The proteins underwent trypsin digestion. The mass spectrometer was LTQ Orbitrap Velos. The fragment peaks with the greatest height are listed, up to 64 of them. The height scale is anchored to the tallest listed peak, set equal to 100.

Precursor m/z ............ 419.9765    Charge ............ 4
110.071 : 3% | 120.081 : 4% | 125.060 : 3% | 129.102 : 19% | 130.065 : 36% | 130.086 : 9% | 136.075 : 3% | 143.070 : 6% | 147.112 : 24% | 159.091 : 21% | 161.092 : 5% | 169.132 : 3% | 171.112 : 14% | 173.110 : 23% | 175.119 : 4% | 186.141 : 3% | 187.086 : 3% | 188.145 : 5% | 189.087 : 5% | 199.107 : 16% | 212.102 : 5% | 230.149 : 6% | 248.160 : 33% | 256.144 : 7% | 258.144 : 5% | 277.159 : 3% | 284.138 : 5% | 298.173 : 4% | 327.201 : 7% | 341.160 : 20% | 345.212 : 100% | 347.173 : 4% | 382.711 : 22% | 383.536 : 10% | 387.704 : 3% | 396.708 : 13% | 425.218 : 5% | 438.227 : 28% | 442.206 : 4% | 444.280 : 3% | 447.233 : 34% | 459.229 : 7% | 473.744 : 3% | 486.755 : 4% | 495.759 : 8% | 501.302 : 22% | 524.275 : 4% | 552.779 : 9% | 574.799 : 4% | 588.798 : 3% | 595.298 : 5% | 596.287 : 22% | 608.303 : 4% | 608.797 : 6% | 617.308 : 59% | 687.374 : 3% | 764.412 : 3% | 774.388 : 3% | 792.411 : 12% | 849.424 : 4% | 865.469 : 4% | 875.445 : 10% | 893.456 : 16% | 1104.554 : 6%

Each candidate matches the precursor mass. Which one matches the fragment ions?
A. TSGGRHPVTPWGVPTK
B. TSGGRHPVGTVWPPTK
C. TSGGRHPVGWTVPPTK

Best fit: A
Number of matched b and y ions: 18 for A, 12 for B and 12 for C.

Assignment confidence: secure, 99%
Annotation: {"H immonium": 110.071, "y(1)-H2O": 129.102, "y(1)-NH3": 130.086, "y(1)": 147.112, "W immonium": 159.091, "a(2)": 161.092, "int(TP-CO)": 171.112, "y(3) 2+": 173.110, "b(2)": 189.087, "int(TP)": 199.107, "y(2)-H2O": 230.149, "y(2)": 248.160, "int(PW-CO)": 256.144, "int(PW)": 284.138, "int(PVT)": 298.173, "y(3)-H2O": 327.201, "int(PWG)": 341.160, "y(3)": 345.212, "b(7) 2+": 347.173, "b(8)-H2O 2+": 387.704, "b(8) 2+": 396.708, "b(9)-H2O 2+": 438.227, "b(5)-NH3": 442.206, "y(4)": 444.280, "b(9) 2+": 447.233, "b(5)": 459.229, "b(10)-H2O 2+": 486.755, "b(10) 2+": 495.759, "y(5)": 501.302, "b(11) 2+": 588.798, "b(6)": 596.287, "b(12)-H2O 2+": 608.303, "b(12)-NH3 2+": 608.797, "b(12) 2+": 617.308, "y(6)": 687.374, "a(8)": 764.412, "b(8)": 792.411, "b(9)-H2O": 875.445, "b(9)": 893.456}